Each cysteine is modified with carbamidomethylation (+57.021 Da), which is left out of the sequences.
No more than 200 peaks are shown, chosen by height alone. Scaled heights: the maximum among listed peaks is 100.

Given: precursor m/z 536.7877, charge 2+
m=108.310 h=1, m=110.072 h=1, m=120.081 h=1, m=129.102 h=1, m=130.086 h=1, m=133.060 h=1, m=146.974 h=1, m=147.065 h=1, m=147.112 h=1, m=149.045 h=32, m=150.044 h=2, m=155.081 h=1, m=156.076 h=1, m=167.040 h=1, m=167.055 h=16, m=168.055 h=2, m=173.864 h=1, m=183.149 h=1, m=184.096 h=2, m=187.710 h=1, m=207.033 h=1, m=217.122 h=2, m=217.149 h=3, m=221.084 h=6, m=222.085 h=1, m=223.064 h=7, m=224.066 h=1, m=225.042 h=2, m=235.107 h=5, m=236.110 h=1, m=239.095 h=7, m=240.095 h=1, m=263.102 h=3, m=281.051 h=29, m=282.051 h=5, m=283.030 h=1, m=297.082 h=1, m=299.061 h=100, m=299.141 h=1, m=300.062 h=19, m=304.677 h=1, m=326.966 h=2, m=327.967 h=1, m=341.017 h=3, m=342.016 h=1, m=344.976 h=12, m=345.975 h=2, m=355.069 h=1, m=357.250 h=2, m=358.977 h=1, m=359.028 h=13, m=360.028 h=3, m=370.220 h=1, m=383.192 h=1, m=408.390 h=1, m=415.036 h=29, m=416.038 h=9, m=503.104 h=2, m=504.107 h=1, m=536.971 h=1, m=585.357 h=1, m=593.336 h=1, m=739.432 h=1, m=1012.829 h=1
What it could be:
1. DFAPGK(+100.02)PLK (uncertain, 40%)
Observed mass: 1071.561 Da
Fragment ions: imm. F 120.081, y1-H2O 129.102, y1-NH3 130.086, y1 147.112, a2 235.107, a2 13C 236.110, b2 263.102, y3 357.250, y6²⁺ 370.220, y4 585.357, y6 739.432

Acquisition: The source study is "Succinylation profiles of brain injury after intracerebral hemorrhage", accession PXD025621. Biological source: Mus musculus. Experimental condition: strain: C57BL/6; material: brain tissue; treatment: sham (saline injection); time: 3 days after surgery; extract: succinyllysine-enriched peptides. The protease here was trypsin. Acquisition details: instrument Q Exactive HF, fragmentation HCD.